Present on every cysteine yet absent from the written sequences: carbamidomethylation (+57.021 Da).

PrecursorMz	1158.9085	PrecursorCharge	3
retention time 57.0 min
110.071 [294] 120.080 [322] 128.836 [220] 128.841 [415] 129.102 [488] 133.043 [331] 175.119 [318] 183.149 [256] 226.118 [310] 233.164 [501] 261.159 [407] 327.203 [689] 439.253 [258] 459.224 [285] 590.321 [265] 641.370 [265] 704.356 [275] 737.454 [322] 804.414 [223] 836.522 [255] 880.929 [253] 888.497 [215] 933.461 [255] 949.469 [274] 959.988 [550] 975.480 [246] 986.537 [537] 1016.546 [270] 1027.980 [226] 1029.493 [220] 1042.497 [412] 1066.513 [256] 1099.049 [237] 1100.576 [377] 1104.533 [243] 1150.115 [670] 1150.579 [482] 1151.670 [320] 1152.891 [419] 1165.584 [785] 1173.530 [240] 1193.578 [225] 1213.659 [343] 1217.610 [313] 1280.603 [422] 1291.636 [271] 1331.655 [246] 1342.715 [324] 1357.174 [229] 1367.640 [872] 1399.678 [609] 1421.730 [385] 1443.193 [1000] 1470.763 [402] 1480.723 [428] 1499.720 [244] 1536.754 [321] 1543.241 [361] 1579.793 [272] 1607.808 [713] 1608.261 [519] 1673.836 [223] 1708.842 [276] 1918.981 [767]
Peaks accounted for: y1 +R = 175.12; y8 = 888.50; y9 +Q = 1016.55; y12 +YEI = 1421.73; y13 +D = 1536.75; y14 +H = 1673.84; y15^2 +S = 880.93; y16^2 +H = 949.47; y17^2 +W = 1042.50; y18^2 +L = 1099.05; y21^2 +EQK = 1291.64; y23^2 +SE = 1399.68; y24^2 +S = 1443.19; y25^2 +L = 1499.72; y26^2 +S = 1543.24; y27^2 +E = 1607.81; b2 +LF = 261.16; b5 +ESL = 590.32; b19^2 = 1173.53; b4-H2O = 459.22; a2 = 233.16; p-H2O^3 = 1152.89; immonium H = 110.07; immonium F = 120.08
Leading candidate: LFESLSSEEQKLWHSHDYEIQTGLLMTPR
Reliability: 99%
Modified residues: none
Molecular formula: C155H236N40O49S

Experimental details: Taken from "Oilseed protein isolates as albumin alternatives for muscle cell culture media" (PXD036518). Experimental condition: organism: Brassica napus; material: rapeseed protein isolate; extract: alkaline extraction, acid precipitation, soluble at pH 7.2, ultrafiltration 3 kDa. Proteins were cut into peptides with trypsin. Instrument: Orbitrap Exploris 480 (fragmentation by HCD).